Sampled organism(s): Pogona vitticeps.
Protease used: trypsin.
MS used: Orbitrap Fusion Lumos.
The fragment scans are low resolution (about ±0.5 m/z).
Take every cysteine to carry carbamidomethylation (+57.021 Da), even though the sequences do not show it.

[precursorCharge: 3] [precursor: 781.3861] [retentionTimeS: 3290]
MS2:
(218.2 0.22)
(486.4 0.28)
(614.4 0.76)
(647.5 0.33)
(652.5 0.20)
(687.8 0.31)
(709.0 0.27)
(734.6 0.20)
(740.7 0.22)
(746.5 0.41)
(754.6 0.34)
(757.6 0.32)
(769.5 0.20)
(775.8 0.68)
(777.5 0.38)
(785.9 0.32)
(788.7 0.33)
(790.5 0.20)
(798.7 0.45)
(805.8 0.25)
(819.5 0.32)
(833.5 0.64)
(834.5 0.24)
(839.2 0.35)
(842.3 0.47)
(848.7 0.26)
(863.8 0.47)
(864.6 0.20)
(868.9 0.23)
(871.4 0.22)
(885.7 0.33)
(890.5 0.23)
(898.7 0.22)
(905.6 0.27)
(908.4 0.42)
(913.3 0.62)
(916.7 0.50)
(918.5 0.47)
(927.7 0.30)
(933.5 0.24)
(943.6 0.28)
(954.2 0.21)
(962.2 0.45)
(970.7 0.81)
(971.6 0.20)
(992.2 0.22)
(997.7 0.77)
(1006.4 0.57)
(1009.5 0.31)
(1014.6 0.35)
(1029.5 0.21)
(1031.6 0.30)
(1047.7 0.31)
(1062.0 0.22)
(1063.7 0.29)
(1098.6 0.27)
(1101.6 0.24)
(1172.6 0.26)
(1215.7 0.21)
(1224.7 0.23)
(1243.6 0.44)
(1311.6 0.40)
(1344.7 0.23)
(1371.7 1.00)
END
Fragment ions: 614.4 y_6+ | 777.5 y_7+ | 908.4 y_8+ | 1009.5 y_9+ | 1224.7 y_12+ | 1311.6 y_13+ | 819.5 y_16++ | 918.5 b_8+ | 1031.6 b_9+ | 913.3 b_17++ | 1098.6 y_21-H2O++ | 1101.6 b_10-NH3+ | 709.0 b_14-H2O++ | 890.5 a_8+ or y_8-H2O+ | 775.8 p-H2O+++
Proposed sequence: KDLYANNVLSGGTTMYPGIGDR (prob. 0.90)
Modifications: none
Precursor mass error: -0.3 ppm
Protein match: Actin, aortic smooth muscle-like (LOC110073536, A0A6J0SU20)
Position in protein: 293-314
Species: Pogona vitticeps
Residues whose order the peaks leave open: K1-N6, N7-V8, G11-T13, G18-R22